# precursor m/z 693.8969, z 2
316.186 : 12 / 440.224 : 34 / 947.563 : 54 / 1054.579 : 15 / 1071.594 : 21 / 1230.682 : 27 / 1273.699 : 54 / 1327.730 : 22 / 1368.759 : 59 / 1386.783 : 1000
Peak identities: [(316.186, "y3"), (947.563, "y8"), (1230.682, "y11"), (440.224, "b4"), (1071.594, "b9"), (1054.579, "b9-NH3"), (1386.783, "precursor")]
First choice: RPADKRSFIPSL, probability 0.90
PTMs: none | Precursor mass error: +0.9 ppm | Cleavages seen: 3 of 11 | From protein: Ribosome biogenesis protein BOP1 (BOP1, Q14137) | Residues: 239-250 | Neutral mass: 1385.779 Da | Stretches of unproven order: P2-D4, K5-I9, P10-L12

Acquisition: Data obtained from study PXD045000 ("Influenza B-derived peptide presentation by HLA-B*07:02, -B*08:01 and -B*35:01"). Sample: Homo sapiens. Conditions of this sample: strain: C1R.B*07:02; material: B-lymphoblastoid cells; genotype: transfected with HLA-B*07:02; treatment: uninfected; extract: HLA class I peptides immunopurified with W6/32 antibody; fraction: pool 2. The peptides under study were measured in the absence of a protease digestion step. The mass spectrometer was Q Exactive.